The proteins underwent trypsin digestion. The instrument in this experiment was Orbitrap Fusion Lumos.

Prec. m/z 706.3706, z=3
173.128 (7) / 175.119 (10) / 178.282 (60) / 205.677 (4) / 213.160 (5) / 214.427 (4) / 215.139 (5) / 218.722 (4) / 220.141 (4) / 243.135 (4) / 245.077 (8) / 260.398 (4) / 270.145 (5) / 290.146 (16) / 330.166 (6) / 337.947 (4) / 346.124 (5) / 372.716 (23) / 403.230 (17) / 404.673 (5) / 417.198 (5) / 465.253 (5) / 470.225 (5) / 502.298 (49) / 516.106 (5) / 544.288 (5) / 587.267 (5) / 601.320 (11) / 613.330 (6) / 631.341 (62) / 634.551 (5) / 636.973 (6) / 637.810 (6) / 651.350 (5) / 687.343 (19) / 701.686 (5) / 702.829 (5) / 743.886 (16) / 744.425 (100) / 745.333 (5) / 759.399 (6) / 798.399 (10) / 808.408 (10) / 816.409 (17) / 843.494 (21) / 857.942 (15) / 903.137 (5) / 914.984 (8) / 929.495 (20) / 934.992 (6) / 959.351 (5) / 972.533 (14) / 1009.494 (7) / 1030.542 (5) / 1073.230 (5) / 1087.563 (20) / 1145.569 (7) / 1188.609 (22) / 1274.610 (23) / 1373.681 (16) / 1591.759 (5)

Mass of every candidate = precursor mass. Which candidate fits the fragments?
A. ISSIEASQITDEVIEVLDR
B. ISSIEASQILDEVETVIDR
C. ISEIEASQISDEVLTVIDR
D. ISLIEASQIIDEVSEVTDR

A

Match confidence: near certain
Peak identities: a2 173.128; y1 175.119; int VI 213.160; int IT 215.139; int IE 243.135; int DE 245.077; b3-H2O 270.145; y2 290.146; int SIE 330.166; int TDE 346.124; y6²⁺ 372.716; y3 403.230; int SSIE 417.198; y4 502.298; y9²⁺ 544.288; b6 601.320; y5-H2O 613.330; y5 631.341; y11²⁺ 651.350; y6 744.425; b8-H2O 798.399; b8 816.409; y7 843.494; b9 929.495; y8 972.533; b10 1030.542; y9 1087.563; b11 1145.569; y10 1188.609; b12 1274.610; b13 1373.681